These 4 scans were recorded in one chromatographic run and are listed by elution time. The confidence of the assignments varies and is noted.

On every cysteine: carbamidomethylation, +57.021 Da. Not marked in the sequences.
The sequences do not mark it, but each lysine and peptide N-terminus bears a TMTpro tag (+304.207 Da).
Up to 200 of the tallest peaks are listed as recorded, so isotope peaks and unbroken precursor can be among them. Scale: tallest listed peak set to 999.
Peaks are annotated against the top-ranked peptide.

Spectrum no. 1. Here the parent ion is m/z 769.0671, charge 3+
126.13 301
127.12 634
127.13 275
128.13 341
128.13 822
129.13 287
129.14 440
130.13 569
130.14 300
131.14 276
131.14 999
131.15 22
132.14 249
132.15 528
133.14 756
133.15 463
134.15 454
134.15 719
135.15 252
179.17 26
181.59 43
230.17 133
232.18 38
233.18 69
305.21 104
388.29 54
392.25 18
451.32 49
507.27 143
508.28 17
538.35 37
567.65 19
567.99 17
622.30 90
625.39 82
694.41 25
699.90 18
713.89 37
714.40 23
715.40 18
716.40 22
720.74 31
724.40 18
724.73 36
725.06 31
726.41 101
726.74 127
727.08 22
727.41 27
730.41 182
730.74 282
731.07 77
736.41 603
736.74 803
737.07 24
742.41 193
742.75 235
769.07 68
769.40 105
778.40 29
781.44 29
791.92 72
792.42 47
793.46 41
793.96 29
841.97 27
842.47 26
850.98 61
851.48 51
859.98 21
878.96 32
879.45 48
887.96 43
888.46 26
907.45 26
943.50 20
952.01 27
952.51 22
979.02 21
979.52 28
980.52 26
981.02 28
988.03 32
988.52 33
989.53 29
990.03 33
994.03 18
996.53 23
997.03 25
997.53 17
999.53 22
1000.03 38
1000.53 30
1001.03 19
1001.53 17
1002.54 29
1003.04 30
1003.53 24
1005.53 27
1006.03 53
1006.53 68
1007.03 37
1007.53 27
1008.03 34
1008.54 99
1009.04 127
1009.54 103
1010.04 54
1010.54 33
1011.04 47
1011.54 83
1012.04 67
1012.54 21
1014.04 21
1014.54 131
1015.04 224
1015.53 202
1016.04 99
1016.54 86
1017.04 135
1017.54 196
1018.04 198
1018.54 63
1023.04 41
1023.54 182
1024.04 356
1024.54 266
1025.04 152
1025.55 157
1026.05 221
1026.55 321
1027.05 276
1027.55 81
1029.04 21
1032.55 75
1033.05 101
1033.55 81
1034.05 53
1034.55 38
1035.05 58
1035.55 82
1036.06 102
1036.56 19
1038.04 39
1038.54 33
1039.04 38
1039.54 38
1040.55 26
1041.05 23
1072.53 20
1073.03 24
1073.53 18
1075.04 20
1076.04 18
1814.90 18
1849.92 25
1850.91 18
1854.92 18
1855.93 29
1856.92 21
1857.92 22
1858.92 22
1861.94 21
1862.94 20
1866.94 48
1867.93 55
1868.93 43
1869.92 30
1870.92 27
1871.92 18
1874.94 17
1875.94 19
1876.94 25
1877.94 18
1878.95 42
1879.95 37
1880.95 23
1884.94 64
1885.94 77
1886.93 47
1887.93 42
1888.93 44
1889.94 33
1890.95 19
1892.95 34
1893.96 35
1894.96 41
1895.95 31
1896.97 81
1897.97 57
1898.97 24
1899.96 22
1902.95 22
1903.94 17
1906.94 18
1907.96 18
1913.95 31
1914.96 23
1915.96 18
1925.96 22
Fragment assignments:
131.14 → reporter
128.13 → reporter
736.74 → precursor-H3PO4^3+ M+1
133.14 → reporter
134.15 → reporter
127.12 → reporter
736.41 → precursor-H3PO4^3+
130.13 → reporter
132.15 → reporter
133.15 → reporter
134.15 → reporter
129.14 → reporter
128.13 → reporter
126.13 → reporter
130.14 → reporter
129.13 → reporter
131.14 → reporter
127.13 → reporter
135.15 → reporter
132.14 → reporter
507.27 → b2
769.40 → precursor^3+ M+1
305.21 → cleaved tag
622.30 → b3
625.39 → y3
791.92 → b9-H3PO4^2+
769.07 → precursor^3+
850.98 → y10-H3PO4^2+
851.48 → y10-H3PO4^2+ M+1
451.32 → y1
879.45 → a5
792.42 → b9-H3PO4^2+ M+1
793.46 → y9-H3PO4^2+
713.89 → b7^2+
538.35 → y2
878.96 → b11-H3PO4^2+
1913.95 → y11
793.96 → y9-H3PO4^2+ M+1
781.44 → y5-H3PO4
778.40 → b4
907.45 → b5
694.41 → y4-H3PO4
737.07 → precursor-H3PO4^3+ M+2
1914.96 → y11 M+1
714.40 → b7^2+ M+1
131.15 → reporter
392.25 → b1
1915.96 → y11 M+2
508.28 → b2 M+1
ID: SDDRESKSS(ph)SSK (0.85); else SDDRESKS(ph)SSSK (0.10)
Localization is not certain.
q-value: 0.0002 | Measured neutral mass: 2304.179 Da | Order not fixed by the main ion series: S6-K7, S8-S9

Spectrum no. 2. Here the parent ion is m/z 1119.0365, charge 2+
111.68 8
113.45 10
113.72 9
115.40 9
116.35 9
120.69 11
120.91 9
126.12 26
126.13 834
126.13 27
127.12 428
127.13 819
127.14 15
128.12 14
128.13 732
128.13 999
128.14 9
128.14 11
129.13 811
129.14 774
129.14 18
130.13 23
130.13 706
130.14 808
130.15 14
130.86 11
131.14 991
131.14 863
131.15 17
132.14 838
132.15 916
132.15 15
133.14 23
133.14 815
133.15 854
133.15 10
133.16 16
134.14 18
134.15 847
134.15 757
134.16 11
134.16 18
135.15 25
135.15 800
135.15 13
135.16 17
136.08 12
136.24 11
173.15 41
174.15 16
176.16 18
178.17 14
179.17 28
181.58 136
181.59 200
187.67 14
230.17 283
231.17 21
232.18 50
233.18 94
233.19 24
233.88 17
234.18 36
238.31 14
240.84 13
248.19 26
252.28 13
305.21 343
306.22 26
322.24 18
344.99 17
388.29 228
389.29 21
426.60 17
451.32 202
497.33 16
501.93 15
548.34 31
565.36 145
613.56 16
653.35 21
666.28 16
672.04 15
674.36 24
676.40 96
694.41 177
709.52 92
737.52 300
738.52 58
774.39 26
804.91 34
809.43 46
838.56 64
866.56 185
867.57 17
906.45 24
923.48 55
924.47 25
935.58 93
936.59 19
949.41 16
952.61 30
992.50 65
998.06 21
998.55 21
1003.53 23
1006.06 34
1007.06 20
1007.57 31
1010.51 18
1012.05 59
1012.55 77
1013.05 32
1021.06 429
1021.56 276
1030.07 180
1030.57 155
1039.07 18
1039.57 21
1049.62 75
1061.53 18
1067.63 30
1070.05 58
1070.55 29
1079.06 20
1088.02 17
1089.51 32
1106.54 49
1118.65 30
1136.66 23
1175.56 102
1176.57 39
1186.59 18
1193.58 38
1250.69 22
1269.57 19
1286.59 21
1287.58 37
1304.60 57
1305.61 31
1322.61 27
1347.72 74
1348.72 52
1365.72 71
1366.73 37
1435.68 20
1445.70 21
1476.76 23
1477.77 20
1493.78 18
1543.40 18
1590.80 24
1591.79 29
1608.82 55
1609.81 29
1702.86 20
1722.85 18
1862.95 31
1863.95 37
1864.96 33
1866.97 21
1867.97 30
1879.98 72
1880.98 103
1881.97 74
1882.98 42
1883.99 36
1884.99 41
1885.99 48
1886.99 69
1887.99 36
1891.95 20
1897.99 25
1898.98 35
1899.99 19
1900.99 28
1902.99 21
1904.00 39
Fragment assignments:
128.13 → reporter
131.14 → reporter
132.15 → reporter
131.14 → reporter
133.15 → reporter
134.15 → reporter
132.14 → reporter
126.13 → reporter
127.13 → reporter
133.14 → reporter
129.13 → reporter
130.14 → reporter
135.15 → reporter
129.14 → reporter
134.15 → reporter
128.13 → reporter
130.13 → reporter
127.12 → reporter
305.21 → cleaved tag
737.52 → b1
451.32 → y1
866.56 → b2
694.41 → y3
565.36 → y2
676.40 → y3-H2O
935.58 → b3-H3PO4
709.52 → a1
1049.62 → b4-H3PO4
992.50 → y6-H3PO4
838.56 → a2
1070.05 → precursor-H3PO4^2+
738.52 → b1 M+1
923.48 → y5
1106.54 → y7-H3PO4
809.43 → y4
548.34 → y2-NH3
1070.55 → precursor-H3PO4^2+ M+1
126.13 → reporter
126.12 → reporter
306.22 → cleaved tag M+1
135.15 → reporter
924.47 → y5 M+1
906.45 → y5-NH3
130.13 → reporter
133.14 → reporter
1445.70 → b7-H3PO4
936.59 → b3-H3PO4 M+1
134.14 → reporter
129.14 → reporter
134.16 → reporter
135.16 → reporter
867.57 → b2 M+1
131.15 → reporter
133.16 → reporter
127.14 → reporter
132.15 → reporter
130.15 → reporter
128.12 → reporter
135.15 → reporter
134.16 → reporter
128.14 → reporter
133.15 → reporter
128.14 → reporter
ID: KES(ph)NS(ph)NDENK (0.99)
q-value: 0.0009 | Measured neutral mass: 2236.058 Da | Order not fixed by the main ion series: S3-S5

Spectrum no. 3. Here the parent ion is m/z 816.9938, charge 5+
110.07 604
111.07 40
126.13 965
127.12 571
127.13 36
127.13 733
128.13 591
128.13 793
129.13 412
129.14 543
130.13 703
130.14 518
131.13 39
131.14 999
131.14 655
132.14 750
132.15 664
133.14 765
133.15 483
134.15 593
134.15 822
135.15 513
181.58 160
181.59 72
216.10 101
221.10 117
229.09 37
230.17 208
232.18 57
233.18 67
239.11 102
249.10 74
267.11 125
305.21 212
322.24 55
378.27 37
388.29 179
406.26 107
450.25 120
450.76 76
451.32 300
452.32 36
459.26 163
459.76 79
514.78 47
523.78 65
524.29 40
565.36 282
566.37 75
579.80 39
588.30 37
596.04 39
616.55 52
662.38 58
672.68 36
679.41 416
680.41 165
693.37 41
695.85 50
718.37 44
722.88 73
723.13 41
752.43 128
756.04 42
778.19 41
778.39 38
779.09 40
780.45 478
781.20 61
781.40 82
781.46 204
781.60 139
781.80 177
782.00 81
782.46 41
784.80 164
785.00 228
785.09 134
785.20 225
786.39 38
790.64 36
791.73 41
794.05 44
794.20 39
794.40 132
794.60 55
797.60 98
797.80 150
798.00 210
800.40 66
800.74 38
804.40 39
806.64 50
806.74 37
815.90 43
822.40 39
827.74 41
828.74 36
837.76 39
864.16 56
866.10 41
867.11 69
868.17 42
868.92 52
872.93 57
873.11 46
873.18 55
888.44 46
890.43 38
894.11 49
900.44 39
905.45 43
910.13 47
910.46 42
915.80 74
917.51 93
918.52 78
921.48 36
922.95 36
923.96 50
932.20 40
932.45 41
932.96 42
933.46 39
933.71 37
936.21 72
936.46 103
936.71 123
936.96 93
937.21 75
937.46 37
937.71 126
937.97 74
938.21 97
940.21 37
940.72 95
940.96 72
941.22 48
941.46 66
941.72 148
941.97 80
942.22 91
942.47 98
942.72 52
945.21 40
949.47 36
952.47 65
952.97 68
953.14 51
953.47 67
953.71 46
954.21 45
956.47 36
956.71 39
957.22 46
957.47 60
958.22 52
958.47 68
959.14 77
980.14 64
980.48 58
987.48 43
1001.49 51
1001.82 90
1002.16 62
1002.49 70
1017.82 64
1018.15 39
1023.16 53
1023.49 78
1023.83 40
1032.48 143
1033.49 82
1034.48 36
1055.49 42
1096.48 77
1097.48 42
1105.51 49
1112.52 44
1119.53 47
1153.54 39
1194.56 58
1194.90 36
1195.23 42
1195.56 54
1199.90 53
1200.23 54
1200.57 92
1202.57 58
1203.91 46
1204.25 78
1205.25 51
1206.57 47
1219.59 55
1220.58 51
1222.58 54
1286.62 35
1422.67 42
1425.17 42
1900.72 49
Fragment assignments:
131.14 → reporter
126.13 → reporter
134.15 → reporter
128.13 → reporter
133.14 → reporter
132.14 → reporter
127.13 → reporter
130.13 → reporter
132.15 → reporter
131.14 → reporter
110.07 → immonium H
134.15 → reporter
128.13 → reporter
127.12 → reporter
129.14 → reporter
130.14 → reporter
135.15 → reporter
133.15 → reporter
780.45 → y4
679.41 → y3
129.13 → reporter
451.32 → y1
565.36 → y2
305.21 → cleaved tag
781.46 → y4 M+1
680.41 → y3 M+1
459.26 → y5^2+
794.40 → y11-NH3^2+
450.25 → y5-H2O^2+
406.26 → b1
917.51 → y5
459.76 → y5^2+ M+1
918.52 → y5 M+1
1096.48 → b7-H3PO4
450.76 → y5-H2O^2+ M+1
566.37 → y2 M+1
523.78 → y6^2+
662.38 → y3-NH3
1219.59 → y18-NH3^2+
695.85 → y9^2+
514.78 → y6-H2O^2+
1097.48 → b7-H3PO4 M+1
1055.49 → b21^3+
111.07 → immonium H M+1
524.29 → y6^2+ M+1
131.13 → reporter
378.27 → a1
588.30 → y7^2+
127.13 → reporter
452.32 → y1 M+1
ID: TM(ox)ES(ph)ETDKREHEANNTLSQEEHTNNK (0.65); else TM(ox)ESET(ph)DKREHEANNTLSQEEHTNNK (0.15); else something else (0.20)
Localization is not certain.
Measured neutral mass: 4079.933 Da

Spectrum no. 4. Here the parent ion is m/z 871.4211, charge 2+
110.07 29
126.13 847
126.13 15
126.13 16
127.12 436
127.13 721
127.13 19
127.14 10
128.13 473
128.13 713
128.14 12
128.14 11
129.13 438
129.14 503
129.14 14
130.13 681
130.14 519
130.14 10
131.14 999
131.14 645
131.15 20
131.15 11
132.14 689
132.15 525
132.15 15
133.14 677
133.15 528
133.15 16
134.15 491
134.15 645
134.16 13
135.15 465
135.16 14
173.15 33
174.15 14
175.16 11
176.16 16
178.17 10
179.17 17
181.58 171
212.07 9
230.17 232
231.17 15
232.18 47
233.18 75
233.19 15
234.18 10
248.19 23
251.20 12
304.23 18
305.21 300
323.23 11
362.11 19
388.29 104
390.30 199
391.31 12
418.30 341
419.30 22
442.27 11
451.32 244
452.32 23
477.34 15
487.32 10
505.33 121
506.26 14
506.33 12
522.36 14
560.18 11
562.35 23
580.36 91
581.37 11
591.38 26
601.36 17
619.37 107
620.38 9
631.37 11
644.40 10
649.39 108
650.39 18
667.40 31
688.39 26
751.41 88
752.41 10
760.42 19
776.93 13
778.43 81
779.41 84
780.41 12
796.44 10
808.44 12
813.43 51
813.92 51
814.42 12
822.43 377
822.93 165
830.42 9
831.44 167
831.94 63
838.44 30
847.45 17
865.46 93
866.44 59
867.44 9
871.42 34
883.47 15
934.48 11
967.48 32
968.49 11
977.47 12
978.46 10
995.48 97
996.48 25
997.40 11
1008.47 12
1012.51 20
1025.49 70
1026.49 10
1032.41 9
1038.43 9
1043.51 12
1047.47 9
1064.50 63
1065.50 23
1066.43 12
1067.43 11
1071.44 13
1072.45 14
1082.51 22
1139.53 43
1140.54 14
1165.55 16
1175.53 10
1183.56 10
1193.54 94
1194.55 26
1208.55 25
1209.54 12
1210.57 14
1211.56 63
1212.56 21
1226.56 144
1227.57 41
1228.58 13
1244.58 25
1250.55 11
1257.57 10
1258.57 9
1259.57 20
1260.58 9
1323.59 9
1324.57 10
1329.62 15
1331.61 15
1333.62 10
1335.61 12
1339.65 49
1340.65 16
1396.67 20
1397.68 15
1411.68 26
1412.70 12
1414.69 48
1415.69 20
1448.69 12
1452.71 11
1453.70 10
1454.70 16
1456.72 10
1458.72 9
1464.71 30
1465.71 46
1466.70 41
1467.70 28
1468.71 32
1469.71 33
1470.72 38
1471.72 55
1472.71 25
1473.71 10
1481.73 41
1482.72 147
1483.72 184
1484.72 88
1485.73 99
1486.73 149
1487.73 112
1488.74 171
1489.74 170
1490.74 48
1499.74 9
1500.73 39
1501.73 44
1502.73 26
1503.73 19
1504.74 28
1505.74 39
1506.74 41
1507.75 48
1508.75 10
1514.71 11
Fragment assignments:
131.14 → reporter
126.13 → reporter
127.13 → reporter
128.13 → reporter
132.14 → reporter
130.13 → reporter
133.14 → reporter
131.14 → reporter
134.15 → reporter
133.15 → reporter
132.15 → reporter
130.14 → reporter
129.14 → reporter
134.15 → reporter
128.13 → reporter
135.15 → reporter
129.13 → reporter
127.12 → reporter
822.43 → precursor-H3PO4^2+
418.30 → b1
305.21 → cleaved tag
451.32 → y1
390.30 → a1
822.93 → precursor-H3PO4^2+ M+1
1226.56 → y8-H3PO4
505.33 → b2
649.39 → y3-H3PO4
619.37 → b3
995.48 → b6
1193.54 → b8-H3PO4
865.46 → y5-H3PO4
580.36 → y2
751.41 → a4
779.41 → b4
778.43 → y4-H3PO4
1025.49 → y6-H3PO4
1064.50 → b7-H3PO4
866.44 → b5
1139.53 → y7-H3PO4
1227.57 → y8-H3PO4 M+1
871.42 → precursor^2+
967.48 → a6
838.44 → a5
1194.55 → b8-H3PO4 M+1
591.38 → a3
996.48 → b6 M+1
452.32 → y1 M+1
1065.50 → b7-H3PO4 M+1
562.35 → y2-H2O
419.30 → b1 M+1
131.15 → reporter
127.13 → reporter
362.11 → internal SNC
650.39 → y3-H3PO4 M+1
601.36 → b3-H2O
126.13 → reporter
133.15 → reporter
132.15 → reporter
126.13 → reporter
477.34 → a2
1140.54 → y7-H3PO4 M+1
129.14 → reporter
135.16 → reporter
134.16 → reporter
1228.58 → y8-H3PO4 M+2
780.41 → b4 M+1
391.31 → a1 M+1
977.47 → b6-H2O
128.14 → reporter
506.33 → b2 M+1
131.15 → reporter
968.49 → a6 M+1
581.37 → y2 M+1
128.14 → reporter
1026.49 → y6-H3PO4 M+1
130.14 → reporter
752.41 → a4 M+1
487.32 → b2-H2O
127.14 → reporter
620.38 → b3 M+1
867.44 → b5 M+1
ID: LSNCSES(ph)EK (0.99)
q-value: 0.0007 | Measured neutral mass: 1740.828 Da | Order not fixed by the main ion series: none

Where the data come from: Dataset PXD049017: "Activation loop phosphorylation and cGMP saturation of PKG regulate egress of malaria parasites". Sample: Plasmodium falciparum 3D7. The sample: strain: 3D7; material: schizonts; treatment: compound 2 for 2 h then washout for 15 min; extract: phosphopeptides (SMOAC TiO2 and Fe-NTA), high pH reversed-phase fraction; tmt mix: PKG-GFP control, pkg T695A and pkg T695E lines (rapamycin treated), 3 biological x 2 technical replicates; fraction: 4. Proteins were cut into peptides with trypsin. For these measurements the instrument was Orbitrap Eclipse and fragmentation was done by HCD.